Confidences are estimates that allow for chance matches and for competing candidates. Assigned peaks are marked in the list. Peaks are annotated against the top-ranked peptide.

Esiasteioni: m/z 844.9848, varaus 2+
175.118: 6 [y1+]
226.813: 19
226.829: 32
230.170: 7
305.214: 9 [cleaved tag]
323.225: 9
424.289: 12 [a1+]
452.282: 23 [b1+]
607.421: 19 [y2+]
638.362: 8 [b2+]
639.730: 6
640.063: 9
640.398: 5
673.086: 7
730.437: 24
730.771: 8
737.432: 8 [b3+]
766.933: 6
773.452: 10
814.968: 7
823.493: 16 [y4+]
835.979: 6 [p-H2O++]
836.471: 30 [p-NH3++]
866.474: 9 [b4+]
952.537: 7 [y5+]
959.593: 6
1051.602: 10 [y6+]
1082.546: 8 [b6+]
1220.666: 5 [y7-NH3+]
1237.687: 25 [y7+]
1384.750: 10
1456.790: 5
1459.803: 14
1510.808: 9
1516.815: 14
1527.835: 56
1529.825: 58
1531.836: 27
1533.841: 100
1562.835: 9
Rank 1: (+304.21)-FWVESEK(+304.21)R, probability 99%
Modifications: a TMTpro tag on the N-terminus and a TMTpro tag on K7 | Elemental formula: C66[13C]14H123N15[15N]4O20 | Calculated monoisotopic mass: 1687.9543 Da | Observed mass: 1687.955 Da | Order not shown by the fragments: S5-E6

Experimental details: Peptides were generated by digestion with trypsin. The instrument in this experiment was Orbitrap Fusion Lumos.